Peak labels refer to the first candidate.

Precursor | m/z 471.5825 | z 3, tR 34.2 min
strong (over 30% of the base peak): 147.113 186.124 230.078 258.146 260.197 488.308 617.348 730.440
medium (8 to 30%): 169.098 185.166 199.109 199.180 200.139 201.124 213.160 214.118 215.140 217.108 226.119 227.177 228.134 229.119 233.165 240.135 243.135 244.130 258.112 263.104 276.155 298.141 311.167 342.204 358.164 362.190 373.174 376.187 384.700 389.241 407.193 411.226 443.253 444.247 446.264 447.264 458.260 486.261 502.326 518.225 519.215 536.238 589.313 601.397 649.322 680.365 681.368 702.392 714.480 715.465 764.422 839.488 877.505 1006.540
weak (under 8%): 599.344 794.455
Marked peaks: [(147.11, "y1+"), (617.35, "y5+"), (258.15, "y2-H2O+"), (276.16, "y2+"), (649.32, "b5+"), (389.24, "y3+"), (536.24, "b4+"), (502.33, "y4+"), (342.20, "int DLL"), (518.23, "b4-H2O+"), (1006.54, "y8+"), (764.42, "y6+"), (376.19, "int LFD"), (877.51, "y7+"), (373.17, "int DKE"), (519.22, "b4-NH3+"), (486.26, "int DKEL"), (407.19, "b3+"), (599.34, "y5-H2O+")]
Matches: {"YDKELFDLLEK": "secure, 99%"}
Elemental formula: C66H101N13O21; Mass error: +1.5 ppm; Intensity explained: 31%; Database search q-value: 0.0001; Observed mass: 1411.726 Da; Residues whose order the peaks leave open: Y1-K3

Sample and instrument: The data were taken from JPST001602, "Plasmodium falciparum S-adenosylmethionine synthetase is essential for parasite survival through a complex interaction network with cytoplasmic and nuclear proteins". Peptides were generated by digestion with trypsin. Acquired with HCD fragmentation.